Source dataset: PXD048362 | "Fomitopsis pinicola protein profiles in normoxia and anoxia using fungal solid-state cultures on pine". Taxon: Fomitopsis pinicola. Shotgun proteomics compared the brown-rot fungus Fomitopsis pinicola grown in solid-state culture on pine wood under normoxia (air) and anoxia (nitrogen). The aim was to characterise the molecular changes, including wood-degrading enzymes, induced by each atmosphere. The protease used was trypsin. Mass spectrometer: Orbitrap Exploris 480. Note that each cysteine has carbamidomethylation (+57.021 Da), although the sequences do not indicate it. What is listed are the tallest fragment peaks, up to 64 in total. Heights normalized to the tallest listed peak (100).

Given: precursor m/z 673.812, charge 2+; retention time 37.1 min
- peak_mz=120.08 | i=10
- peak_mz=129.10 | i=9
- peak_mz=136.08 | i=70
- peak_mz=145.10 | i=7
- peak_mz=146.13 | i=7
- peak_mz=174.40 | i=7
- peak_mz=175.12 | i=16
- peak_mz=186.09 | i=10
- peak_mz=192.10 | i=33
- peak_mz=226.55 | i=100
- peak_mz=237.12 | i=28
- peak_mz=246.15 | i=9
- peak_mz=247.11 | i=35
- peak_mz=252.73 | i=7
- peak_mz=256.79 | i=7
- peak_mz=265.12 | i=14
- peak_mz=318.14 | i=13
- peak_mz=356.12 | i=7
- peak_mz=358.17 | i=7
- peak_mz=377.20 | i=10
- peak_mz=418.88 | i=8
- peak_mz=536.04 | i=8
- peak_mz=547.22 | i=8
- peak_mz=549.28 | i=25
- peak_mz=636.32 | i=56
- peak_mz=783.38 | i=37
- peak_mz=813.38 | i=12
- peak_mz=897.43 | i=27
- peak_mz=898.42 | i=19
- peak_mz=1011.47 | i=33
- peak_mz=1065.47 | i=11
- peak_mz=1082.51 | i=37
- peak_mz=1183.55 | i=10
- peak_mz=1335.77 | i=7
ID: YTANNFSATMAR
Certainty: 0.99
Molecular formula: C57H87N17O19S
Calculated monoisotopic mass: 1345.6085 Da
Bonds covered: 10 of 11
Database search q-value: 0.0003
Order not fixed by the main ion series: A8-T9
Assignments: [(136.08, "imm(Y)"), (636.32, "y6"), (1082.51, "y10"), (783.38, "y7"), (247.11, "b2-H2O"), (1011.47, "y9"), (237.12, "a2"), (897.43, "y8"), (549.28, "y5"), (175.12, "y1"), (265.12, "b2"), (318.14, "b3-H2O"), (1065.47, "y10-NH3"), (1183.55, "y11"), (186.09, "int(AN)"), (120.08, "imm(F)"), (377.20, "y3"), (246.15, "y2"), (547.22, "b5-NH3")]